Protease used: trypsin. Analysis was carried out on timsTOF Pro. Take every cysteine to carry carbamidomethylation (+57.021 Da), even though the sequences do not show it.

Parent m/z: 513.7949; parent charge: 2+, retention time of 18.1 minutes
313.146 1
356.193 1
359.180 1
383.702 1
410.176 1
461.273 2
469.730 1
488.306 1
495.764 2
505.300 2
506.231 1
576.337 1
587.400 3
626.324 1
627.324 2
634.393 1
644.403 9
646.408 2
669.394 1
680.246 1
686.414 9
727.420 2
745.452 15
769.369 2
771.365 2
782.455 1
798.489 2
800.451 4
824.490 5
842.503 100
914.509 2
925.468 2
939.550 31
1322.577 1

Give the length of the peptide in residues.
Length: 10 residues.

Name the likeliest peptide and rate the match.
SPPTGSVLIR
ID confidence: 99%
Could also be: none in contention

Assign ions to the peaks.
y6 = 644.403 | y7 = 745.452 | y8 = 842.503 | y9 = 939.550 | y8-H2O = 824.490 | y9-H2O²⁺ = 461.273

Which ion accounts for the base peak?
The ion y8 accounts for m/z 842.503: the last 8 residues (PTGSVLIR), charge 1+.

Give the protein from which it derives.
Uncharacterized protein (PDIGIT_LOCUS1838, A0A9W4U3Y3), residues 307 to 316.

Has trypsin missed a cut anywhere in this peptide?
No site was missed.

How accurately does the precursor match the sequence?
Computed m/z 513.8007, giving -11.4 ppm error.